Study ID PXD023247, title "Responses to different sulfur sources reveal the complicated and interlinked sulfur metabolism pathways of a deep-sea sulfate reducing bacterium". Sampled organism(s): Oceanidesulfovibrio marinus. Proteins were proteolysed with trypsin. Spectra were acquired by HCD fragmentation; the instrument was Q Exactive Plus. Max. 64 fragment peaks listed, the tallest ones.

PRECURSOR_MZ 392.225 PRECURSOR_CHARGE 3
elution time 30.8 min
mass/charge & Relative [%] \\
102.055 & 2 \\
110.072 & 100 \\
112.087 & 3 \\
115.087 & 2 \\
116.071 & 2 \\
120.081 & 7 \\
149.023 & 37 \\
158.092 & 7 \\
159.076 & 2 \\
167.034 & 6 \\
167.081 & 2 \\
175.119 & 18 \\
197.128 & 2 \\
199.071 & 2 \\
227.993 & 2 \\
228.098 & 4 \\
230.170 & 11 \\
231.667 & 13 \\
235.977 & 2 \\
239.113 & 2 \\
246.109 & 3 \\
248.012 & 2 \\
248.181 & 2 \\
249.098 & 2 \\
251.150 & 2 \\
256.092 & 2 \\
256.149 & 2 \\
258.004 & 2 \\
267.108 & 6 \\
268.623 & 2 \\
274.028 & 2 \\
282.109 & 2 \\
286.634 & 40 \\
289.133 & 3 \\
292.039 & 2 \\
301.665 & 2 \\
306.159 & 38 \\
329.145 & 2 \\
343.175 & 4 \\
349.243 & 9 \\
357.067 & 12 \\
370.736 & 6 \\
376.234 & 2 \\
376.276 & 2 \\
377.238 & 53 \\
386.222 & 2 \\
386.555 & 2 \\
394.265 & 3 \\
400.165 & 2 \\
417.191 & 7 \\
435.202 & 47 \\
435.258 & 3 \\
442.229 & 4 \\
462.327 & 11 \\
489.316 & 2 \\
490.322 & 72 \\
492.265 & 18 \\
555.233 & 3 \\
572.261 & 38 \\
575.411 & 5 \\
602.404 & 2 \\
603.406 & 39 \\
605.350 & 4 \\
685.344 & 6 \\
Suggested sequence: (+229.16)-FILHEMR
Probability: 0.99
Next best: -
Formula: C51[13C]4H88N13[15N]O12S
Calculated monoisotopic mass: 1173.6531 Da
Matched intensity: 78%
Bonds covered: 6 of 6
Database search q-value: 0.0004
Measured neutral mass: 1173.653 Da
Cleavage: one end was not made by the enzyme
Identified fragments: 102.055 (imm. E), 110.072 (imm. H), 112.087 (imm. R-NH3), 120.081 (imm. F), 158.092 (y1-NH3+), 175.119 (y1+), 230.170 (cleaved tag), 239.113 (int. HE-CO), 249.098 (int. HE-H2O), 251.150 (int. LH), 267.108 (int. HE), 286.634 (y4++), 289.133 (y2-NH3+), 306.159 (y2+), 343.175 (y5++), 349.243 (a1+), 370.736 (b4++), 377.238 (b1+), 386.222 (prec-H2O+++), 386.555 (prec-H2O+++ M+1), 417.191 (y3-H2O+), 435.202 (y3+), 435.258 (b5++), 462.327 (a2+), 490.322 (b2+), 555.233 (y4-NH3+), 572.261 (y4+), 575.411 (a3+), 603.406 (b3+), 685.344 (y5+)